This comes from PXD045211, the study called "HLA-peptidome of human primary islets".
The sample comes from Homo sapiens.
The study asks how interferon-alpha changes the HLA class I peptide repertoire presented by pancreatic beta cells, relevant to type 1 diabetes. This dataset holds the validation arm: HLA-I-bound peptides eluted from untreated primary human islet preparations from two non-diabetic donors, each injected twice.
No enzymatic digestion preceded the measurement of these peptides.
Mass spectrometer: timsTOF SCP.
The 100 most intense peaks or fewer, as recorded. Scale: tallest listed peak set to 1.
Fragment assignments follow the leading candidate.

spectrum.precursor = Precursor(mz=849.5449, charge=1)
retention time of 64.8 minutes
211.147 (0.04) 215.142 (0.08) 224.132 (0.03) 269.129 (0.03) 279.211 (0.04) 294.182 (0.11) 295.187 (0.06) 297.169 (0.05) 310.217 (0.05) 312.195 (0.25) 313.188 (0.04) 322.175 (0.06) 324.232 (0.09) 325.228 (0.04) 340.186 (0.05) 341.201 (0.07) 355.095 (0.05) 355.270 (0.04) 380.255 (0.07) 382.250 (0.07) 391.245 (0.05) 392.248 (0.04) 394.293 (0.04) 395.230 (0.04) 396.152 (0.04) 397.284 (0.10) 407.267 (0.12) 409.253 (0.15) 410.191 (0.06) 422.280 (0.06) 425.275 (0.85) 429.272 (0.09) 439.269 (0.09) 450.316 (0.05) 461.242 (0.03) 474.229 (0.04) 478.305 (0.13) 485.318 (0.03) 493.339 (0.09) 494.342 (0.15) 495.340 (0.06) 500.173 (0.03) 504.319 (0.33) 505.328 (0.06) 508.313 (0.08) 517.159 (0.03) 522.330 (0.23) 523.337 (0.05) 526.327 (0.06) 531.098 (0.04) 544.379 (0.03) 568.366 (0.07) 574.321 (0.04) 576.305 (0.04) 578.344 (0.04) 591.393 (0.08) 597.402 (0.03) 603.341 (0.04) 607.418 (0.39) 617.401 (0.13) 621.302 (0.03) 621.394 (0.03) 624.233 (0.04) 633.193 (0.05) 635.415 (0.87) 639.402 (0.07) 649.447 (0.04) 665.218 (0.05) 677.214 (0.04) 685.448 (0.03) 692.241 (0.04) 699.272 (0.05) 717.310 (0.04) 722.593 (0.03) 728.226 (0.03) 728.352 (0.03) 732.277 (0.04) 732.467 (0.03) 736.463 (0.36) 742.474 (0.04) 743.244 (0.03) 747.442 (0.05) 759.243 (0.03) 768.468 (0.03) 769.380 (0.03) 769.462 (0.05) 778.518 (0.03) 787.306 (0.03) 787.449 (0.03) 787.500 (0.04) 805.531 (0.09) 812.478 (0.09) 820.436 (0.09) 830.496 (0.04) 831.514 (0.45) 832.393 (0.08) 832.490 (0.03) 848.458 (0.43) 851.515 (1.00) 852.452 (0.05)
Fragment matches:
* 215.142 = y(2) +PV
* 526.327 = y(5) +TPL
* 639.402 = y(6) +L
* 736.463 = y(7) +P
* 211.147 = b(2) +LP
* 324.232 = b(3) +L
* 425.275 = b(4) +T
* 522.330 = b(5) +P
* 635.415 = b(6) +L
* 732.467 = b(7) +P
* 310.217 = y(3)-H2O
* 508.313 = y(5)-H2O
* 621.394 = y(6)-H2O
* 407.267 = b(4)-H2O
* 504.319 = b(5)-H2O
* 617.401 = b(6)-H2O
* 397.284 = a(4)
* 494.342 = a(5)
* 607.418 = a(6)
* 831.514 = prec-H2O
* 294.182 = PLT-H2O internal
* 312.195 = PLT internal
* 495.340 = a(5) 13C
* 505.328 = b(5)-H2O 13C
* 523.337 = b(5) 13C
Possible identities:
1) LPLTPLPV	secure, 99%
Mods: none; Precursor error: +0.6 ppm; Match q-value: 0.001; Species: Homo sapiens; Neutral mass: 848.538 Da